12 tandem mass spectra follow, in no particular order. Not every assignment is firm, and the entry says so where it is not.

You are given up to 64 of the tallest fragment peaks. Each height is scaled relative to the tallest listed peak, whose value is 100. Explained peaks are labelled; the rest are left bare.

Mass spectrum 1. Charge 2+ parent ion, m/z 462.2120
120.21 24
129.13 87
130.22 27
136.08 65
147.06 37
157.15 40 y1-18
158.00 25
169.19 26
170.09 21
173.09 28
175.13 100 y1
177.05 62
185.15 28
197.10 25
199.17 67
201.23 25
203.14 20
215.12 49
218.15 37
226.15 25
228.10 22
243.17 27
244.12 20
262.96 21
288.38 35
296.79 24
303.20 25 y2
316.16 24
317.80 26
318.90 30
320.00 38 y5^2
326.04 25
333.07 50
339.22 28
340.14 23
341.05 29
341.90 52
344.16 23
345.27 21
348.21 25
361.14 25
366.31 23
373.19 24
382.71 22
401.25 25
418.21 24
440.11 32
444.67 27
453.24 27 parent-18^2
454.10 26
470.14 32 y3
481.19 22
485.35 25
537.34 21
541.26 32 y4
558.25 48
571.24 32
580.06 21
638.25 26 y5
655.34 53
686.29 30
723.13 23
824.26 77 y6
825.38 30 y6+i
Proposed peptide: VWPAS(+79.97)QR - very high, 99%
Modified residues: phosphorylation on S5 | Elemental formula: C38H59N12O13P | Theoretical neutral mass: 922.4062 Da | Explained intensity: 20% | Neutral mass: 922.409 Da

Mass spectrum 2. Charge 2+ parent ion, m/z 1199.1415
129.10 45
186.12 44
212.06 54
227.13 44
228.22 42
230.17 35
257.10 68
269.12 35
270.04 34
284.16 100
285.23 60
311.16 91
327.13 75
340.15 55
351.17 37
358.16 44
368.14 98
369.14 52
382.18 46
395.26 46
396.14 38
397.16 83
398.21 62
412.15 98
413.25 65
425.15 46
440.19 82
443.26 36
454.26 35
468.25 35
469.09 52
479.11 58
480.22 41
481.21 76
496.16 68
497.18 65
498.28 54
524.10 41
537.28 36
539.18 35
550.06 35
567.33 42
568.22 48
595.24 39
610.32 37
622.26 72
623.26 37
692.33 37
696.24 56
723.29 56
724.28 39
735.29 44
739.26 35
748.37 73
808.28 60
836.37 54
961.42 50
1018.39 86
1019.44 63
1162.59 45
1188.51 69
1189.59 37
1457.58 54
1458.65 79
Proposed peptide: no confident match
Neutral mass: 2396.268 Da

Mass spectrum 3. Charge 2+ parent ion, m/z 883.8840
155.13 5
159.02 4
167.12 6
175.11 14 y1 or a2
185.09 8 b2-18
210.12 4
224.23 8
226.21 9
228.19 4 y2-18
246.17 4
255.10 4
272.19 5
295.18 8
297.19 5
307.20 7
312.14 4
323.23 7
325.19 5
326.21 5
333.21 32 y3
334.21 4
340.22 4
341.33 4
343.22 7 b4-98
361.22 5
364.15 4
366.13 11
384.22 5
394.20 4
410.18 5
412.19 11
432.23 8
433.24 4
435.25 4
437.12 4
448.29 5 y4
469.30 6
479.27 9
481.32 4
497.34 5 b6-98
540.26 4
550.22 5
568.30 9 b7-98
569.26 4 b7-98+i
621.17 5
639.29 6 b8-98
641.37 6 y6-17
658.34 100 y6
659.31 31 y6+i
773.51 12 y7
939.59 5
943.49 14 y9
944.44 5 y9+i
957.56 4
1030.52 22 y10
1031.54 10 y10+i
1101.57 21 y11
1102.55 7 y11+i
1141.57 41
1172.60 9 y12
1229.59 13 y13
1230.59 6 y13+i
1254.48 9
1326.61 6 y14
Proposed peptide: DSAS(+79.97)PGAASGLDPLDSAR - moderate, 75% / DS(+79.97)ASPGAASGLDPLDSAR - very low, 25%
Same sequence; the site is what is uncertain.
Neutral mass: 1765.753 Da

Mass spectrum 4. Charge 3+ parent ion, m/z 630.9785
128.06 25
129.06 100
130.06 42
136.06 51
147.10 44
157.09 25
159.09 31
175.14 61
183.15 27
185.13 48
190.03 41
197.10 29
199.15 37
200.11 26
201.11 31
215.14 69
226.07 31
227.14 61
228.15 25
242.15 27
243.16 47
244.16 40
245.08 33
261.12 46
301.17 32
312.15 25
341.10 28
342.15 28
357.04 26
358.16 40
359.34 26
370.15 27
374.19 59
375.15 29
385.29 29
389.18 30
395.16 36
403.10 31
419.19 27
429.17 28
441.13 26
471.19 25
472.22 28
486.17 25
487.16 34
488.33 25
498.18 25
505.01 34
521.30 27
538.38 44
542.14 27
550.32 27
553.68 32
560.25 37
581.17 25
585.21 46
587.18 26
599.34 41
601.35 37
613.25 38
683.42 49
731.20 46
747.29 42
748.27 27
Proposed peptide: no peptide assigned
Neutral mass: 1889.914 Da

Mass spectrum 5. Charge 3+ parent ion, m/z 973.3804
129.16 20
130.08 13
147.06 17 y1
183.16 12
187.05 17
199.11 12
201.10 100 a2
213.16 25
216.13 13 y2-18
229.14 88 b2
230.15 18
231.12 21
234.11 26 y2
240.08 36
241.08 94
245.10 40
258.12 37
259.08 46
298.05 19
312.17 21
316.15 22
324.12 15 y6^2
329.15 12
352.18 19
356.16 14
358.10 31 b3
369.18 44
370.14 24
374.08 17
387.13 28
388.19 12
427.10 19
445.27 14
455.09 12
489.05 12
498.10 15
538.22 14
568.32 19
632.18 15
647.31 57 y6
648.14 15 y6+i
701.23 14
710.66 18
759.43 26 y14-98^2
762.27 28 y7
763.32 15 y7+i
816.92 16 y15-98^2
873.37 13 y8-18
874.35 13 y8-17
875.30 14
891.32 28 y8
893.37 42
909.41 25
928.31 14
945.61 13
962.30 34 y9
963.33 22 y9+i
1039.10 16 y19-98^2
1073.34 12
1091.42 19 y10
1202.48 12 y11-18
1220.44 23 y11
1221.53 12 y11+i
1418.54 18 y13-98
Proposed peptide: VEEEQEADEEDVS(+79.97)EEEAEDREGASK - very high, 99%
Modified residues: phosphorylation on S13 | Elemental formula: C111H173N30O60P | Theoretical neutral mass: 2917.1146 Da | Explained intensity: 42% | Neutral mass: 2917.119 Da

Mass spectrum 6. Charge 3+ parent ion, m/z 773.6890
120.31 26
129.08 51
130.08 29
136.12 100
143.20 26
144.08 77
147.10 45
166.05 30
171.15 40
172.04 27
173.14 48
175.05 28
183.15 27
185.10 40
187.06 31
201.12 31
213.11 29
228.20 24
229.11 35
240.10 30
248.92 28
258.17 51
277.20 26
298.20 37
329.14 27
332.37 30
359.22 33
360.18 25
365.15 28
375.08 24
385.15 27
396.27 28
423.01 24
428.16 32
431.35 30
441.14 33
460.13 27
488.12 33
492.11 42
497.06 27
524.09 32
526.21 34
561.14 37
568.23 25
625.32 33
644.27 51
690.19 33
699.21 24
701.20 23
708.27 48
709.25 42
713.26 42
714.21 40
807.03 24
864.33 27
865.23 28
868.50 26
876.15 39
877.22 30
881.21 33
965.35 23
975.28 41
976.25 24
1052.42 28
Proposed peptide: unknown
Neutral mass: 2318.045 Da

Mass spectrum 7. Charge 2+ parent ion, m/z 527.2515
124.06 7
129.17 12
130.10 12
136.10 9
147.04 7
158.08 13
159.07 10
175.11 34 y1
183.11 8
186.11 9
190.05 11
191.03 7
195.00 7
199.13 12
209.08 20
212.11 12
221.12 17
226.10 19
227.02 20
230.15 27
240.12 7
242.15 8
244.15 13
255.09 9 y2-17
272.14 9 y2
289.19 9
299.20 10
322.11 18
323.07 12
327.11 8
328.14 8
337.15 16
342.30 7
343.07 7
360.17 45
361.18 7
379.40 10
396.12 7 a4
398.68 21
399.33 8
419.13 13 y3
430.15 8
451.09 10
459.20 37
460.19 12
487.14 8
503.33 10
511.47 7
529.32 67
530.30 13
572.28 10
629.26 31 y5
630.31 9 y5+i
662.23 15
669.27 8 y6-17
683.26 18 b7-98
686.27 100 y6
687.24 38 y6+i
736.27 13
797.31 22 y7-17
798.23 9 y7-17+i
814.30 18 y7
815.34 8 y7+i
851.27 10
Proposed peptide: AS(+79.97)QGLPFPR as its M+1 isotope - high, 95%
Modified residues: phosphorylation on S2 | Elemental formula: C44H70N13O15P | Theoretical neutral mass: 1051.4852 Da | Explained intensity: 33% | Neutral mass: 1052.488 Da (M+1 peak)

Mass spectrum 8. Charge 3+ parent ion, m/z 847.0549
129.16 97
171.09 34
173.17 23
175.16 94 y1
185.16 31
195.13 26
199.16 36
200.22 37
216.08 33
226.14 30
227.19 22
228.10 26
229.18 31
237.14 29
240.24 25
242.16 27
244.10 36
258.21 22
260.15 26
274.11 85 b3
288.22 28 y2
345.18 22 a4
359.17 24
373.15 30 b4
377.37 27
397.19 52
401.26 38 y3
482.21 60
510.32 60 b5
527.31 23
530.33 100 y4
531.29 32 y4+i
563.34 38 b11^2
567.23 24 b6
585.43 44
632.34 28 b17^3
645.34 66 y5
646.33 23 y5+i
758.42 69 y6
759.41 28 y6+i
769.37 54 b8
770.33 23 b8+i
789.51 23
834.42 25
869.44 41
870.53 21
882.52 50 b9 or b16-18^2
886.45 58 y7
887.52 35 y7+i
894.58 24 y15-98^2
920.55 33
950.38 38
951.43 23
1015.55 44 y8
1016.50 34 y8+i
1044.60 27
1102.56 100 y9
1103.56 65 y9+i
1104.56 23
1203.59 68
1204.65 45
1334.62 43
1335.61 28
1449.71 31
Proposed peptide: ACVVHGSDLKDMT(+79.97)SEQLDEILR - low, 45% / ACVVHGS(+79.97)DLKDMTSEQLDEILR - low, 40% / ACVVHGSDLKDMTS(+79.97)EQLDEILR - very low, 10%
Same sequence; the site is what is uncertain.
Neutral mass: 2538.143 Da

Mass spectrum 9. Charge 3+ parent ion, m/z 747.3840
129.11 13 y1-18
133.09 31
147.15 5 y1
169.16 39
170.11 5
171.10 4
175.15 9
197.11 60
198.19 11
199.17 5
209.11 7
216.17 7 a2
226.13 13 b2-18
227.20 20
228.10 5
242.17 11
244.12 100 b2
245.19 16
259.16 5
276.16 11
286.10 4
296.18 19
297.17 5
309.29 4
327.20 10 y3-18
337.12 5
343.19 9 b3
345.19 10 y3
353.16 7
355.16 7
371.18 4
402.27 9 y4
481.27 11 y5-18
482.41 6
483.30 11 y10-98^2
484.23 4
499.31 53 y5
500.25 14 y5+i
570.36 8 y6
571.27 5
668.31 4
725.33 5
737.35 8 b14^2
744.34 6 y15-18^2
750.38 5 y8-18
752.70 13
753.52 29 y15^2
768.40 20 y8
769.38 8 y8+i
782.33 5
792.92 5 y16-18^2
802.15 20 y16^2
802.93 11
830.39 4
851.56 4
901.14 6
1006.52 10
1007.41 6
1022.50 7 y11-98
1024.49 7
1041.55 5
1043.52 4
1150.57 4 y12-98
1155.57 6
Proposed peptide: DQVPVVPGSLKGQS(+79.97)PTAPGPTK - very high, 98%
Modified residues: phosphorylation on S14 | Elemental formula: C95H159N26O34P | Theoretical neutral mass: 2239.1250 Da | Explained intensity: 49% | Neutral mass: 2239.130 Da

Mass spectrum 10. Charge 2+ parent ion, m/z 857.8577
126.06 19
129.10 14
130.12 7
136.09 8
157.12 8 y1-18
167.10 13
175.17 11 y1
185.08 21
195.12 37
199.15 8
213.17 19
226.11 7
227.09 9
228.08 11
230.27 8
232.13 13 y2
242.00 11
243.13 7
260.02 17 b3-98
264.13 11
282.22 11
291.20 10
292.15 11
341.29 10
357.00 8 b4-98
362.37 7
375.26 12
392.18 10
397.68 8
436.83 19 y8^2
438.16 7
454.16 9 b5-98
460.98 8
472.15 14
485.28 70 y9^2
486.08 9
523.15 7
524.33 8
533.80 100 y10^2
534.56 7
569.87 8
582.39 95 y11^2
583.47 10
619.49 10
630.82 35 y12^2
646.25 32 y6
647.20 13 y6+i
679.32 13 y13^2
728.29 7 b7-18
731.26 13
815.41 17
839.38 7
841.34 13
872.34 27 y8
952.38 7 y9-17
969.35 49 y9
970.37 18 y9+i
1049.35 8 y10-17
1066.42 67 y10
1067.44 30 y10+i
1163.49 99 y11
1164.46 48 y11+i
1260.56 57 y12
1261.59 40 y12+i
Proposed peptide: S(+79.97)CSPPPPPPEPTSEGR - low, 55% / SCS(+79.97)PPPPPPEPTSEGR - low, 40%
Same sequence; the site is what is uncertain.
Neutral mass: 1713.701 Da

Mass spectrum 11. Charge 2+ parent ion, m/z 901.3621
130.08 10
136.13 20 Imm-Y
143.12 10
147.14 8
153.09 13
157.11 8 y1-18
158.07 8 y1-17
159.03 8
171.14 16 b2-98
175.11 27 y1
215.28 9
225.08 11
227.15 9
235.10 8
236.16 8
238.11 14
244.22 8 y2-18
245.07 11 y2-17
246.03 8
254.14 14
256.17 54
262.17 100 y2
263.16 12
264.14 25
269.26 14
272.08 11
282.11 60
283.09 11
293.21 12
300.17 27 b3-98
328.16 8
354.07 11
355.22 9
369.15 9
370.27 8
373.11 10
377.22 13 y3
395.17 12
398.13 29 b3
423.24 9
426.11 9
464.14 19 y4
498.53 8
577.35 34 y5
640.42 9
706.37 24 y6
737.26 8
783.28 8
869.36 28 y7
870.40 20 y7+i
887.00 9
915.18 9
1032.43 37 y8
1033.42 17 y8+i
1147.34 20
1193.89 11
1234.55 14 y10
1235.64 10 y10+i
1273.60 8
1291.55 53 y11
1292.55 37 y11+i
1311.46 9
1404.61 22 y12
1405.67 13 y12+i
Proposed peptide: ST(+79.97)ELGSDYYELSDSR - moderate, 70% / S(+79.97)TELGSDYYELSDSR - very low, 30%
Same sequence; the site is what is uncertain.
Neutral mass: 1800.710 Da

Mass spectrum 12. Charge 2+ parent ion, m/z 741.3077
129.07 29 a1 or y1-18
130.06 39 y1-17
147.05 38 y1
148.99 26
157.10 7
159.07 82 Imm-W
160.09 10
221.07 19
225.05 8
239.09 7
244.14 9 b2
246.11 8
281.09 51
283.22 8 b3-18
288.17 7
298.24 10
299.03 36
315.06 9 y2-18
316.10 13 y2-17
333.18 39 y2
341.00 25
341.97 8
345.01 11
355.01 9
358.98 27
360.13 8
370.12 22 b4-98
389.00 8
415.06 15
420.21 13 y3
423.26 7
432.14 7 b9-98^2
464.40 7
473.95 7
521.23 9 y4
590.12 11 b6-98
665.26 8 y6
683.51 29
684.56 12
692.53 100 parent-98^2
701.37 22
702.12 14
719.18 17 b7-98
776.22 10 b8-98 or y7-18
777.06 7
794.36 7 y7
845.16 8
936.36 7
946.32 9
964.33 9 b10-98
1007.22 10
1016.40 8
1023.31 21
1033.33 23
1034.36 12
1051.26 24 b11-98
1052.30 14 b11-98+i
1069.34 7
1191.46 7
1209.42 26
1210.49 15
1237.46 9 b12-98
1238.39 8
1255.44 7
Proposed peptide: RSGS(+79.97)GYEGSTSWK - high, 90% / RS(+79.97)GSGYEGSTSWK - very low, 10%
Same sequence; the site is what is uncertain.
Modified residues: phosphorylation on S4 | Elemental formula: C59H89N18O25P | Theoretical neutral mass: 1480.5984 Da | Explained intensity: 48% | Neutral mass: 1480.601 Da

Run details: The sample derives from Mus musculus. MS instrument: Orbitrap Fusion Lumos. Fragments were measured at unit resolution, so match them within 0.5 m/z.